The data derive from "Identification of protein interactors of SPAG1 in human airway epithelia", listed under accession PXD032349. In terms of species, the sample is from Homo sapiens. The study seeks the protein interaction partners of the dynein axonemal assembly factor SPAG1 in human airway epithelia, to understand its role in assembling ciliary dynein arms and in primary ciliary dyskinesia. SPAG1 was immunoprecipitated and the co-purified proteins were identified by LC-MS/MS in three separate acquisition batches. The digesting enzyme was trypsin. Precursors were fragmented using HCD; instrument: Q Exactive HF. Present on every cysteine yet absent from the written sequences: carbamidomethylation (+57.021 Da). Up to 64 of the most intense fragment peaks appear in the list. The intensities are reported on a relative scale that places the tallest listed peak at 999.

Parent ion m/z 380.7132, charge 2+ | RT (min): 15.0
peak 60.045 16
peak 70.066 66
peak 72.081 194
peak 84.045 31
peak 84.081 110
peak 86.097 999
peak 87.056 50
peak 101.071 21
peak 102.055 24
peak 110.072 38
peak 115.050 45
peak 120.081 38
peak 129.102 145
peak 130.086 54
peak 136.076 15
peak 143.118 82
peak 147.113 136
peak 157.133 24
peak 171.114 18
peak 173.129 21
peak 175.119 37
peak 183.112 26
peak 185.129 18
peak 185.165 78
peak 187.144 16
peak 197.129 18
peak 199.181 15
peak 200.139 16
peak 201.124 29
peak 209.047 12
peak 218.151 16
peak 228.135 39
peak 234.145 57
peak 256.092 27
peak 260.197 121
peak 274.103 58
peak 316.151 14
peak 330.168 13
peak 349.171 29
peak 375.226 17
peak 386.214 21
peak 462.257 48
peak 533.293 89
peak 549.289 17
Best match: GGLASDLK
Posterior probability: 0.99
Elemental formula: C32H57N9O12
Calculated monoisotopic mass: 759.4127 Da
Precursor error: -1.1 ppm
Matched intensity: 72%
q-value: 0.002
Source protein: Villin-like protein (VILL, O15195)
Residues whose order the peaks leave open: none
Peak assignments:
peak 60.045 16 <immonium S>
peak 70.066 66 <?>
peak 72.081 194 <?>
peak 84.045 31 <?>
peak 84.081 110 <immonium K-17>
peak 86.097 999 <immonium L/I>
peak 87.056 50 <a2>
peak 101.071 21 <?>
peak 102.055 24 <?>
peak 110.072 38 <?>
peak 115.050 45 <b2>
peak 120.081 38 <?>
peak 129.102 145 <y1-18>
peak 130.086 54 <y1-17>
peak 136.076 15 <?>
peak 143.118 82 <int. GL-28>
peak 147.113 136 <y1>
peak 157.133 24 <int. LA-28>
peak 171.114 18 <int. GL>
peak 173.129 21 <?>
peak 175.119 37 <?>
peak 183.112 26 <?>
peak 185.129 18 <int. LA>
peak 185.165 78 <?>
peak 187.144 16 <?>
peak 197.129 18 <?>
peak 199.181 15 <?>
peak 200.139 16 <a3>
peak 201.124 29 <?>
peak 209.047 12 <?>
peak 218.151 16 <?>
peak 228.135 39 <b3>
peak 234.145 57 <?>
peak 256.092 27 <int. ASD-18>
peak 260.197 121 <y2>
peak 274.103 58 <int. ASD>
peak 316.151 14 <int. SDL>
peak 330.168 13 <?>
peak 349.171 29 <?>
peak 375.226 17 <y3>
peak 386.214 21 <?>
peak 462.257 48 <y4>
peak 533.293 89 <y5>
peak 549.289 17 <?>